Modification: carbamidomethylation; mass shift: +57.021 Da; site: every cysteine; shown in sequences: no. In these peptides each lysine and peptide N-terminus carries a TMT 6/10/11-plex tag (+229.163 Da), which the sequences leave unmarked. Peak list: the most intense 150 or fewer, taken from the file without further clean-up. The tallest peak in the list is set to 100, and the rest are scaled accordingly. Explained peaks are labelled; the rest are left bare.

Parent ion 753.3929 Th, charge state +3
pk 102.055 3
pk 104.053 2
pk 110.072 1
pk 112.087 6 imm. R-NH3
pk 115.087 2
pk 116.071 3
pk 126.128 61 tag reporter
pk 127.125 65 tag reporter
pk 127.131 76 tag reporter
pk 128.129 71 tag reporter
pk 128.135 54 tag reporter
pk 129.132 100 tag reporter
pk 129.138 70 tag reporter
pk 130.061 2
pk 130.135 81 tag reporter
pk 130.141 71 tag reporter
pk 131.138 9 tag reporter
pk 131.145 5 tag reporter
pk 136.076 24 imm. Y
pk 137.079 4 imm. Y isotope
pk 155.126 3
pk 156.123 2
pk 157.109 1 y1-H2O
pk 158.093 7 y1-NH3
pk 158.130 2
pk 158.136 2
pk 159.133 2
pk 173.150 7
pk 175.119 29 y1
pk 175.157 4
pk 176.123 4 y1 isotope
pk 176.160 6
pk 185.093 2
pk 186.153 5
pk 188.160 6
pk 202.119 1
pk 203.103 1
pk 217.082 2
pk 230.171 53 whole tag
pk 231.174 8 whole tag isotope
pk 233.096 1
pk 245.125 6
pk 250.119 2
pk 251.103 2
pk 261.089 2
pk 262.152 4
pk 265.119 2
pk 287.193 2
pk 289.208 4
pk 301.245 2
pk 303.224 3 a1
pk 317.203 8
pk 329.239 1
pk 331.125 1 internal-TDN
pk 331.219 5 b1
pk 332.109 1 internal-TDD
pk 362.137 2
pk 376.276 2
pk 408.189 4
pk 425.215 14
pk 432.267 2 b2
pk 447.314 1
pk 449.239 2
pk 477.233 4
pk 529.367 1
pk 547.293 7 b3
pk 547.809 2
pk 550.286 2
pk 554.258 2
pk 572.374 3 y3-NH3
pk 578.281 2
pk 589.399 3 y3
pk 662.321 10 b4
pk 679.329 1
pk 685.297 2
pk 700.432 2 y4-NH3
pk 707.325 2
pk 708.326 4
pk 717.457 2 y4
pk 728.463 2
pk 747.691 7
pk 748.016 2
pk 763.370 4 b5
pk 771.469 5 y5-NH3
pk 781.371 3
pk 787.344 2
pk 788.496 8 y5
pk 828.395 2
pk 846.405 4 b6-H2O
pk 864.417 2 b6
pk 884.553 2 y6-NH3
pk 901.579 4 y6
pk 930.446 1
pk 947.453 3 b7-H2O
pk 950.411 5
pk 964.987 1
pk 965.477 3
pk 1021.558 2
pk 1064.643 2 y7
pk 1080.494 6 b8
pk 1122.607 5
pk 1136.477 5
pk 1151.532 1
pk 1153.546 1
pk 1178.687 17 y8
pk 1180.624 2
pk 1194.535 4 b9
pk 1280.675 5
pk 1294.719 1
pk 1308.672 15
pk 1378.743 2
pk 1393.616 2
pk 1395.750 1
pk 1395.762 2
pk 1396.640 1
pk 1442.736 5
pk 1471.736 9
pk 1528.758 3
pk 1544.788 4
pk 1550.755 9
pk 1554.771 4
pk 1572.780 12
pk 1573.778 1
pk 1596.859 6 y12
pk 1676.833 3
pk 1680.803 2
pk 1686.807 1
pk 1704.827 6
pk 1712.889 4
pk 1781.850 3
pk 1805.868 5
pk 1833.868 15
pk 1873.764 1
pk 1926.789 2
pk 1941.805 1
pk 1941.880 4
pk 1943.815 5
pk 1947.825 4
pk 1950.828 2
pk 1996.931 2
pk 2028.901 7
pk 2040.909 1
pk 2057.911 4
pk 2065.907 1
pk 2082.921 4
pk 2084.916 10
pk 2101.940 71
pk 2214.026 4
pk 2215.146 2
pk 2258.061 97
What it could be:
  TTDDTTTDNYIAQGKR (99%)
Modifications: only the fixed ones | Explained intensity: 63% | Bonds covered: 13 of 15 | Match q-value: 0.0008 | Neutral mass: 2257.157 Da

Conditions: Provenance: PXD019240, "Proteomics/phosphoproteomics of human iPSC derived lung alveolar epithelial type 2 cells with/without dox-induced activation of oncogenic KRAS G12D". The sample under study is from Homo sapiens. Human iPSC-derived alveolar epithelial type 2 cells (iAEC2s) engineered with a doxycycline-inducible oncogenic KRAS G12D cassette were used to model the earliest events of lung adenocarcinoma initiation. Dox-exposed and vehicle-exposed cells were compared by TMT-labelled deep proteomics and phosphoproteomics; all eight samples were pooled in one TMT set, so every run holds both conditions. Sample details: strain: iPSC line with NKX2-1 GFP and SFTPC tdTomato reporters; material: iPSC-derived alveolar epithelial type 2 cells; genotype: doxycycline-inducible KRAS G12D in AAVS1; extract: whole proteome; tmt mix: doxycycline vs vehicle. Enzyme: trypsin. Run on Q Exactive HF-X. Where isotope peaks gave a fragment's charge, it was converted to its singly charged m/z.